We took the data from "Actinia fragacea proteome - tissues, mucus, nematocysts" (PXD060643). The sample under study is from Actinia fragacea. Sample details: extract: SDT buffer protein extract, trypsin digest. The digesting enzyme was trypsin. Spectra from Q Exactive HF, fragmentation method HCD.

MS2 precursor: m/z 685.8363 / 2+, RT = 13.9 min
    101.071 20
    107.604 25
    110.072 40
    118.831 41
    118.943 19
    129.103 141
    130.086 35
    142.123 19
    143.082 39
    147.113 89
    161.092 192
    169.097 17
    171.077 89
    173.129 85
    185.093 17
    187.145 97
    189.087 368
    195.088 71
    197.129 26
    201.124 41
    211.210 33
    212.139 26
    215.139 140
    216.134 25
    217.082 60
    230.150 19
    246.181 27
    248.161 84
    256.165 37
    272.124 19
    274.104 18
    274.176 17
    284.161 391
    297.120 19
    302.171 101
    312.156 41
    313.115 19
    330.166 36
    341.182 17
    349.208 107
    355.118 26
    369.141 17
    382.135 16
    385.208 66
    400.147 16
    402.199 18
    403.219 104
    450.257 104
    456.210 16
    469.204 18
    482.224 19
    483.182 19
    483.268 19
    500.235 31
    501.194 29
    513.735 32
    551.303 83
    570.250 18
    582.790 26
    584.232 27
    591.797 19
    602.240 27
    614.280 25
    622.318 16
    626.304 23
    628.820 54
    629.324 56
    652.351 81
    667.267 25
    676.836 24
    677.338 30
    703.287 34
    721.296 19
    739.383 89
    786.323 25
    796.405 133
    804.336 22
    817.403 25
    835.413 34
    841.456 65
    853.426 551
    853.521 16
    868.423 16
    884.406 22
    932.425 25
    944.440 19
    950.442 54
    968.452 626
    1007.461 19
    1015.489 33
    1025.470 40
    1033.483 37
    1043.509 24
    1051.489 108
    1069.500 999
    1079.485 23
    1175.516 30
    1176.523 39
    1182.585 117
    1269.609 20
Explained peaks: 147.113 is y1 +K; 248.161 is y2 +T; 349.208 is y3 +T; 450.257 is y4 +T; 551.303 is y5 +T; 652.351 is y6 +T; 739.383 is y7 +S; 796.405 is y8 +G; 853.426 is y9 +G; 968.452 is y10 +D; 1069.500 is y11 +T; 1182.585 is y12 +I; 591.797 is y12++; 1269.609 is y13 +S; 189.087 is b2 +TS; 302.171 is b3 +I; 403.219 is b4 +T; 129.103 is y1-H2O; 130.086 is y1-NH3; 230.150 is y2-H2O; 835.413 is y9-H2O; 950.442 is y10-H2O; 1051.489 is y11-H2O; 582.790 is y12-H2O++; 626.304 is y13-H2O++; 171.077 is b2-H2O; 284.161 is b3-H2O; 385.208 is b4-H2O; 500.235 is b5-H2O; 614.280 is b7-H2O; 161.092 is a2; 274.176 is a3; 676.836 is parent-H2O++; 173.129 is int SI-CO; 187.145 is int IT-CO; 197.129 is int IT-H2O; 201.124 is int SI; 215.139 is int IT; 217.082 is int TD; 274.104 is int TDG; 312.156 is int ITD-H2O; 330.166 is int ITD; 677.338 is parent-H2O++ isotope
Peptide matches:
  TSITDGGSTTTTTK: 99%
Theoretical neutral mass: 1369.6573 Da; Mass error: +0.6 ppm; Intensity explained: 78%; Bonds covered: 13 of 13